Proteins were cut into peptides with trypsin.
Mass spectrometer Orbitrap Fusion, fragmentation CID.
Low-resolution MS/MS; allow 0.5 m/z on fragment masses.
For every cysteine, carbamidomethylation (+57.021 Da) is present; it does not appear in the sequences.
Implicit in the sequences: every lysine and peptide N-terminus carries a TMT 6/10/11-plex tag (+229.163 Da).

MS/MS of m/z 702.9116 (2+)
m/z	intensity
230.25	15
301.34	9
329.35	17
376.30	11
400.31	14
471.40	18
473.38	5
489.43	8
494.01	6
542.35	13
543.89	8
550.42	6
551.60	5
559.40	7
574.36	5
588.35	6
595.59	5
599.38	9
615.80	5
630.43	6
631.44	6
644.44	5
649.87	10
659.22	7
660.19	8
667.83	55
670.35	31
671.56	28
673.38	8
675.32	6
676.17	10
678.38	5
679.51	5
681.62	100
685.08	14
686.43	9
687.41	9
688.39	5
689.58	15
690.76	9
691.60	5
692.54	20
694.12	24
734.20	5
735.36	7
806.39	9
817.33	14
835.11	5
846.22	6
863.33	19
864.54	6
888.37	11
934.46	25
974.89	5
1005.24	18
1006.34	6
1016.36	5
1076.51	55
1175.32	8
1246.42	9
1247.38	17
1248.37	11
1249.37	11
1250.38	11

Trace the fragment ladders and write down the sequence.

Precursor record: m/z 702.9116 | charge 2+ | neutral mass 1403.809 Da.

The y series goes from the C-terminus, and its starting value is water plus a proton (19.018):
y(n) 588.35: +569.33 = a gap that this step does not resolve
y(n) 735.36: +147.01 = F
y(n) 806.39: +71.03 = A
y(n) 863.33: +56.94 = G
y(n) 934.46: +71.13 = A
y(n) 1076.51: +142.05 = possibly A + A
From the end of the y ladder to the whole peptide (MH+): 328.31 = V with the terminal +229.16

From the N-terminus, the b series, with one proton (1.007) as its origin:
b1 329.35: +328.34 = V with the terminal +229.16
b2 400.31: +70.96 = A
b3 471.40: +71.09 = A
b4 542.35: +70.95 = A
b5 599.38: +57.03 = G
b6 670.35: +70.97 = A
b7 817.33: +146.98 = F
b8 888.37: +71.04 = A
b9 1016.36: +127.99 = Q
The whole peptide (MH+ - H2O) lies 370.45 above the last b ion, matching a gap that this step does not resolve

These singly charged ions give only part of the sequence: VAAAGAFAQ<gap 370.45>.

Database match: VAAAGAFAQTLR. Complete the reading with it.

370.45 Da is TLR, whose residues add up to 370.233.
Whole peptide: calculated 1403.809 Da, measured 1403.809.

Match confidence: 0.99
Assigned peaks: 588.35 [y5] | 735.36 [y6] | 806.39 [y7] | 863.33 [y8] | 934.46 [y9] | 1076.51 [y11] | 329.35 [b1] | 400.31 [b2] | 471.40 [b3] | 542.35 [b4] | 599.38 [b5] | 670.35 [b6] | 817.33 [b7] | 888.37 [b8] | 1016.36 [b9] | 301.34 [a1] | 694.12 [p-H2O^2]